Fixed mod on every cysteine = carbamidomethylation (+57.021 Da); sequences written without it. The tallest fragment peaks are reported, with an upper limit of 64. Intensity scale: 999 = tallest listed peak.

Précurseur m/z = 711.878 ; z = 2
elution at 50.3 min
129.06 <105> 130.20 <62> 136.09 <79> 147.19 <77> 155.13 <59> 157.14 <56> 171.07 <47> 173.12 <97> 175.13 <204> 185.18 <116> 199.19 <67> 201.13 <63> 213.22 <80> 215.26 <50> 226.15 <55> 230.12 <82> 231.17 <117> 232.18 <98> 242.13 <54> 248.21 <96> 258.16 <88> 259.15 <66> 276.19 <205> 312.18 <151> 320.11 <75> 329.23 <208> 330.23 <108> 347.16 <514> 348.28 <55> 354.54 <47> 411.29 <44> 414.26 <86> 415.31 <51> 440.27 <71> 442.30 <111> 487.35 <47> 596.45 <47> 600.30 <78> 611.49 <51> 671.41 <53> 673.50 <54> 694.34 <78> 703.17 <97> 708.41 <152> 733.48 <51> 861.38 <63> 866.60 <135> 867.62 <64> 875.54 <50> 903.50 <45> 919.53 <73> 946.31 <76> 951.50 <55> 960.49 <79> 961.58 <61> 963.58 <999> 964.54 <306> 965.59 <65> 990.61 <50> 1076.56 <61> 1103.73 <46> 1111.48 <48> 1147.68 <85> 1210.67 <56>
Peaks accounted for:
| m/z | ion |
|---|---|
| 175.13 | y1 |
| 312.18 | y2 |
| 611.49 | y5 |
| 708.41 | y6 |
| 866.60 | y8 |
| 963.58 | y9 |
| 1076.56 | y10 |
| 1147.68 | y11 |
| 276.19 | b2 |
| 347.16 | b3 |
| 1111.48 | b11 |
| 157.14 | y1-H2O |
| 258.16 | b2-H2O |
| 329.23 | b3-H2O |
| 442.30 | b4-H2O |
| 596.45 | b6-H2O |
| 248.21 | a2 |
| 703.17 | p-H2O(2+) |
| 867.62 | y8 13C |
| 964.54 | y9 13C |
Rank 1: QFAIPGTPGLEHR (very high)
Molecular formula: C64H99N19O18
Calculated monoisotopic mass: 1421.7415 Da
Intensity explained: 55%
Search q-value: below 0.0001
Protein: Pyruvate synthase (MSMEG_4646, A0R171)
Residues: 456-468
Precursor neutral mass: 1421.741 Da

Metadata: Species of origin: Mycolicibacterium smegmatis. Sample conditions: material: whole cells; medium: Middlebrook 7H9; time: mid-exponential phase (OD600 0.8); genotype: wild type. For digestion, trypsin was used. MS/MS acquired on Orbitrap Fusion. Low-resolution MS/MS; allow 0.5 m/z on fragment masses.